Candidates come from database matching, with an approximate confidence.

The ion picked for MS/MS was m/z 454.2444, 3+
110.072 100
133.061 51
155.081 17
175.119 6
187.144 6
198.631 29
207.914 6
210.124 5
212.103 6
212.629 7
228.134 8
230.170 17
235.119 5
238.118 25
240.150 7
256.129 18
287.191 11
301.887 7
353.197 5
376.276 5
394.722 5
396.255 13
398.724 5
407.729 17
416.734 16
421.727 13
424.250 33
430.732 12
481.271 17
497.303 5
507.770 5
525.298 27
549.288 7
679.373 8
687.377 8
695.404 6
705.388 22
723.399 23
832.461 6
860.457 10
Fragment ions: 133.061 [y1], 287.191 [b1], 424.250 [b2], 212.629 [b2++], 525.298 [b3], 723.399 [b5], 860.457 [b6], 430.732 [b6++], 507.770 [b8++], 228.134 [y2-H2O], 705.388 [b5-H2O], 353.197 [b5-H2O++], 421.727 [b6-H2O++], 549.288 [b9-H2O++], 396.255 [a2], 497.303 [a3], 695.404 [a5], 832.461 [a6], 155.081 [internal PG], 235.119 [internal HP], 238.118 [internal PGT-H2O], 256.129 [internal PGT], 110.072 [imm(H)], 230.170 [tag ion]
Rank 1: [+229.1629]-GHTPTHPGTLN
How sure: 99%
Modifications: a TMT 6/10/11-plex tag on the N-terminus
Error: +1.2 ppm
Bonds covered: 7 of 10
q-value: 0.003
Source protein: Basement membrane-specific heparan sulfate proteoglycan core protein (Hspg2, Q05793)
Residues: 648-658
Organism: Mus musculus
Cleavage: one end was not made by the enzyme

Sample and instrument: The sample was prepared from Mus musculus. Proteolysis: trypsin. Acquired on Q Exactive HF with HCD.